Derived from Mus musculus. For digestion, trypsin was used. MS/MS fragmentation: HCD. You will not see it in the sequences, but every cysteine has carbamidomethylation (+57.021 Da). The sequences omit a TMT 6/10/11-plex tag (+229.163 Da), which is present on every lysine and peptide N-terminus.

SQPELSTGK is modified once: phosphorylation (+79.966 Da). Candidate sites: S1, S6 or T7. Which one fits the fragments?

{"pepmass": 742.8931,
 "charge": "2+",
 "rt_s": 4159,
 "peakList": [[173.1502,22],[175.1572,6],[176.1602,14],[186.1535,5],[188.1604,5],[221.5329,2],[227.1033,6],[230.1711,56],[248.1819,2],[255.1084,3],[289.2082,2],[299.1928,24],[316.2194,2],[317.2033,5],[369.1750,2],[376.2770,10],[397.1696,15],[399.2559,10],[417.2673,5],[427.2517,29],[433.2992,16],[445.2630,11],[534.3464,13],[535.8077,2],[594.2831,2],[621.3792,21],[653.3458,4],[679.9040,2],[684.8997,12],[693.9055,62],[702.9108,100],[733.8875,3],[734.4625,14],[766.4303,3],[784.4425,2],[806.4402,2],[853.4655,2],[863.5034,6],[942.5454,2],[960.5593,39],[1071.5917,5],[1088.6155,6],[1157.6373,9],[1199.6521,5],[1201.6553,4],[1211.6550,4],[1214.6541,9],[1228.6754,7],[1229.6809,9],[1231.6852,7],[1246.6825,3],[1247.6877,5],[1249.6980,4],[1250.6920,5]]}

Site = S1; peptide = S[Phospho]QPELSTGK. There is a fit between b1 at 397.1696, y4 at 621.3792 and y7 at 960.5593 and S1, and none between b1 at 397.1696, y4 at 621.3792 and y7 at 960.5593 and S6. A modification at S1 accounts for b1 at 397.1696, y4 at 621.3792 and y7 at 960.5593, whereas one at T7 does not.

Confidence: almost certain
What each peak is:
227.1033	internal PE
230.1711	tag ion
369.1750	a1
376.2770	y1
397.1696	b1
427.2517	b2-H3PO4
433.2992	y2
534.3464	y3
535.8077	y8-H2O++
594.2831	a3
621.3792	y4
653.3458	b4-H3PO4
693.9055	parent-H3PO4++
733.8875	parent-H2O++
734.4625	y5
766.4303	b5-H3PO4
853.4655	b6-H3PO4
863.5034	y6
942.5454	y7-H2O
960.5593	y7
1071.5917	y8-NH3
1088.6155	y8